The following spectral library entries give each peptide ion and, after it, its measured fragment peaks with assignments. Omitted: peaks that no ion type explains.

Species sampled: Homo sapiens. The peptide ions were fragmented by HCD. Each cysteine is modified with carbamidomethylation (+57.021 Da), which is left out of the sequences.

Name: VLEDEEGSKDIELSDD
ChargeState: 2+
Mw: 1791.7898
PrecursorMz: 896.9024
mz_array: [134.045, 173.128, 175.071, 185.165, 201.123, 203.066, 213.160, 215.139, 225.123, 229.118, 231.060, 243.134, 245.077, 249.071, 298.139, 316.150, 318.093, 336.103, 342.202, 356.108, 358.161, 374.119, 431.179, 445.191, 449.187, 457.230, 471.245, 486.255, 487.201, 503.161, 551.749, 558.278, 578.229, 586.272, 608.289, 672.810, 715.309, 772.337, 859.362, 888.394, 934.433, 987.467, 1021.459, 1060.476, 1074.493, 1078.487, 1084.482, 1102.492, 1187.570, 1189.531, 1197.564, 1207.531, 1215.575, 1318.563, 1326.588, 1336.566, 1344.613, 1433.602, 1439.677, 1451.597, 1457.695, 1562.626, 1580.650]
intensity_array: [19.54, 5.08, 19.02, 100.00, 16.96, 93.99, 71.58, 12.83, 6.47, 5.36, 10.17, 19.95, 11.08, 68.95, 7.11, 10.99, 16.50, 70.85, 14.26, 7.17, 21.73, 15.16, 8.39, 7.03, 25.39, 20.15, 5.98, 5.76, 6.07, 6.15, 14.90, 8.73, 10.76, 16.46, 7.48, 14.20, 14.12, 5.49, 8.82, 9.11, 12.56, 5.35, 6.34, 7.62, 5.89, 36.28, 6.09, 32.47, 6.96, 10.80, 7.82, 14.86, 44.87, 10.77, 9.80, 6.49, 78.12, 4.73, 5.82, 21.84, 28.74, 6.72, 21.74]
ann: ["y(1)", "int(LS-CO)", "int(SD-CO)", "a(2)", "int(LS)", "int(SD)", "b(2)", "int(LE-CO)", "int(LE-H2O)", "int(DI)", "y(2)-H2O", "int(LE)", "int(ED)", "y(2)", "int(LSD-H2O)", "int(LSD)", "y(3)-H2O", "y(3)", "b(3)", "int(EDE-H2O)", "int(LED)", "int(EDE)", "y(4)-H2O", "int(ELSD)", "y(4)", "b(4)", "int(DIEL)", "int(KDIE)", "int(LEDE)", "int(EDEE)", "b(10)++", "a(5)", "y(5)", "b(5)", "b(11)++", "b(12)++", "b(6)", "b(7)", "b(8)", "parent-NH3++", "y(8)", "b(9)", "y(9)", "y(10)-H2O", "a(10)", "y(10)", "b(10)-H2O", "b(10)", "a(11)", "y(11)-H2O", "b(11)-H2O", "y(11)", "b(11)", "y(12)-H2O", "b(12)-H2O", "y(12)", "b(12)", "y(13)-H2O", "b(13)-H2O", "y(13)", "b(13)", "y(14)-H2O", "y(14)"]
Confidence: near certain

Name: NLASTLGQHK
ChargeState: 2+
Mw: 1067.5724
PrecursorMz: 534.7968
mz_array: [110.073, 130.088, 147.114, 200.141, 211.109, 228.136, 266.163, 282.146, 284.174, 299.173, 385.715, 386.210, 421.233, 452.227, 469.255, 582.339, 683.391, 752.414, 770.419, 823.451, 841.462]
intensity_array: [10.51, 2.55, 3.50, 100.00, 4.79, 52.15, 6.69, 4.79, 19.98, 22.13, 5.75, 2.66, 3.63, 3.12, 24.26, 6.78, 16.97, 5.59, 55.37, 6.19, 76.81]
ann: ["immonium H", "y(1)-NH3", "y(1)", "a(2)", "b(2)-NH3", "b(2)", "y(2)-H2O", "b(3)-NH3", "y(2)", "b(3)", "y(7)++", "b(4)", "y(8)++", "y(4)-NH3", "y(4)", "y(5)", "y(6)", "y(7)-H2O", "y(7)", "y(8)-H2O", "y(8)"]
Confidence: near certain

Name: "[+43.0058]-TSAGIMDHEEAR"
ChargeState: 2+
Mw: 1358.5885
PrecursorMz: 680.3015
mz_array: [145.061, 158.093, 175.119, 214.082, 216.098, 246.156, 285.119, 303.130, 360.151, 375.199, 444.187, 500.730, 504.242, 529.241, 564.758, 608.275, 641.300, 756.328, 887.368, 1000.452, 1057.473, 1128.511, 1215.540]
intensity_array: [10.61, 16.93, 72.35, 42.75, 16.24, 33.41, 29.13, 23.34, 49.85, 15.93, 20.18, 8.22, 17.44, 22.87, 14.10, 10.67, 98.95, 47.01, 100.00, 16.83, 67.90, 22.68, 11.11]
ann: ["b(1)", "y(1)-NH3", "y(1)", "b(2)-H2O", "int(SAG)", "y(2)", "b(3)-H2O", "b(3)", "b(4)", "y(3)", "y(7)++", "y(8)++", "y(4)", "y(9)++", "y(10)++", "y(11)++", "y(5)", "y(6)", "y(7)", "y(8)", "y(9)", "y(10)", "y(11)"]
Confidence: near certain